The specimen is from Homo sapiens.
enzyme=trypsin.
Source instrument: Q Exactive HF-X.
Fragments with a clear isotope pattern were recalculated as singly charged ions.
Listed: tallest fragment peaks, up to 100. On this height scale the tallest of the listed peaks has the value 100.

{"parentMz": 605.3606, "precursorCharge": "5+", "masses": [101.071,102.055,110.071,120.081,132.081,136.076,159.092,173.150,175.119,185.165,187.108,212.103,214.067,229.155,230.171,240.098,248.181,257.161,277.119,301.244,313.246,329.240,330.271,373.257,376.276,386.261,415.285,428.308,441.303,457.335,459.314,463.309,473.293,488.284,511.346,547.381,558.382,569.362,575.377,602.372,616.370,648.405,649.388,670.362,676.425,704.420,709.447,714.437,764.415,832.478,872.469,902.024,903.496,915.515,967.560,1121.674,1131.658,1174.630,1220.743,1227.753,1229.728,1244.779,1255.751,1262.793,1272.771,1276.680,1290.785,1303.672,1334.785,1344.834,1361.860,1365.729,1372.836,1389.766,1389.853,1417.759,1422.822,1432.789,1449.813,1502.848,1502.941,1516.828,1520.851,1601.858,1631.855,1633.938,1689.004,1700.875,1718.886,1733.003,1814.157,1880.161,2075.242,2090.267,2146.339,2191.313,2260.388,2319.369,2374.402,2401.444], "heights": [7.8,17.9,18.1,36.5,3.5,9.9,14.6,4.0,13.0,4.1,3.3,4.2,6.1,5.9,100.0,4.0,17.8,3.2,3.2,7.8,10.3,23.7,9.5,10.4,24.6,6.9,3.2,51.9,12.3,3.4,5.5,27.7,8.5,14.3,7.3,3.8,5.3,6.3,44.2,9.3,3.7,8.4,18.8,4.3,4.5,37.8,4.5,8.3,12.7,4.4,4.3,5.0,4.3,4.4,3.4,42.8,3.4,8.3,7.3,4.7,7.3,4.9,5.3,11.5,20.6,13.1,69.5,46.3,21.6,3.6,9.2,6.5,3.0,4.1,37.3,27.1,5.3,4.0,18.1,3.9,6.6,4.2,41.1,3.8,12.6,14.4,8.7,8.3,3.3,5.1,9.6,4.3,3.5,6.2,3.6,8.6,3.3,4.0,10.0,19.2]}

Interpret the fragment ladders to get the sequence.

Precursor: m/z 605.3606; charge: 5+; neutral mass: 3021.767 Da.

y ions read from the C-terminal end; the starting point is water plus a proton (19.018):
y1 376.276: +357.258 = K(+229.16)
y2 463.309: +87.033 = S
y3 649.388: +186.079 = W
y4 764.415: +115.027 = D
y5 1121.674: +357.259 = K(+229.16)
y6 1220.743: +99.069 = V
y7 1334.785: +114.042 = N
y8 1449.813: +115.028 = D
y9 1520.851: +71.038 = A
y10 1633.938: +113.087 = L/I
y11 1733.003: +99.065 = V
y12 2090.267: +357.264 = K(+229.16)
y13 2191.313: +101.046 = T
y14 2319.369: +128.056 = Q
From the last y ion up to MH+: 703.40 = an unresolved gap

b ions, from the N-terminus, starting at a proton (1.007):
b1 329.240: +328.233 = V with the terminal +229.16
b2 428.308: +99.068 = V
b3 575.377: +147.069 = F
b4 704.420: +129.043 = E
b5 832.478: +128.058 = Q
b7 1290.785: +458.307 = a gap that may be K(+229.16) + T (this step gives no order)
b8 1389.853: +99.068 = V
b9 1502.941: +113.088 = L/I
b 1689.004: +186.063 = a gap that may be W, or A + D, or E + G (this step gives no order)
b 2374.402: +685.398 = an unresolved gap
The gap from the last b ion to the whole peptide (MH+, less water) is 630.36, which corresponds to an unresolved gap

The matched sequence, [TMT6plex]-VVFEQTK[TMT6plex]VIADNVK[TMT6plex]DWSK[TMT6plex], has a theoretical mass of 3021.767 Da. The ladders do not distinguish L from I.

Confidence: 99%
Matched peaks: 230.171: tag ion | 1290.785: b7 | 428.308: b2 | 575.377: b3 | 1121.674: y5 | 1520.851: y9 | 704.420: b4 | 1389.853: b8 | 120.081: imm(F) | 463.309: y2 | 376.276: y1 | 329.240: b1 | 1334.785: y7 | 1272.771: b7-H2O | 649.388: y3 | 1449.813: y8 | 102.055: imm(E) | 159.092: imm(W) | 1633.938: y10 | 764.415: y4 | 441.303: internal TK[TMT6plex]-H2O | 1262.793: a7 | 2374.402: b15 | 1361.860: a8 | 1689.004: b11 | 2191.313: y13 | 473.293: internal K[TMT6plex]D | 101.071: imm(Q) | 301.244: a1 | 1220.743: y6 | 1502.941: b9 | 2090.267: y12 | 459.314: internal TK[TMT6plex] | 558.382: internal TK[TMT6plex]V | 1733.003: y11 | 902.024: b12(2+) | 676.425: a4 | 832.478: b5 | 915.515: b6-H2O | 1432.789: y8-NH3 | 2319.369: y14 | 1502.848: y9-H2O | 547.381: a3 | 457.335: internal K[TMT6plex]V | 277.119: internal FE | 1372.836: b8-NH3